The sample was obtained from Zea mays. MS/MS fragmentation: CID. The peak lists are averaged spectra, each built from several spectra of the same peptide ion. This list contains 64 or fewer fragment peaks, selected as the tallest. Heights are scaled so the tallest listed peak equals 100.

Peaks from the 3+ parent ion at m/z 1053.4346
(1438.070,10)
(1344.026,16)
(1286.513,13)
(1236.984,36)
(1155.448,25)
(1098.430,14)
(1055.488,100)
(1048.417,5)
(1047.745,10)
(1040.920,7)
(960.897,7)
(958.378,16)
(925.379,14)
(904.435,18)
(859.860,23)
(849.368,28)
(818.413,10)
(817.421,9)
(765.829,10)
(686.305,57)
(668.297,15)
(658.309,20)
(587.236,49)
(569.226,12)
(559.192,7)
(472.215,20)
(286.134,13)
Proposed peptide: DGLWDVYNDC(cam)AMGMC(cam)AELC(cam)ADNHALTR
Confidence in the match: 0.90
Could also be: n/a
Mods: carbamidomethylation on C10, carbamidomethylation on C15 and carbamidomethylation on C19; Calculated monoisotopic mass: 3157.2820 Da; Explained intensity: 72%; Bond coverage: 11 of 26
Marked peaks:
* 765.829 = y13^2
* 859.860 = y15^2 +GM
* 925.379 = y16^2 +M
* 960.897 = y17^2 +A
* 1040.920 = y18^2 +C(cam)
* 1098.430 = y19^2 +D
* 1155.448 = y20^2 +N
* 1236.984 = y21^2 +Y
* 1286.513 = y22^2 +V
* 1344.026 = y23^2 +D
* 958.378 = y24^3 +W
* 286.134 = b3 +DGL
* 472.215 = b4 +W
* 587.236 = b5 +D
* 686.305 = b6 +V
* 849.368 = b7 +Y
* 569.226 = b5-H2O
* 668.297 = b6-H2O
* 658.309 = a6
* 1047.745 = parent-NH3^3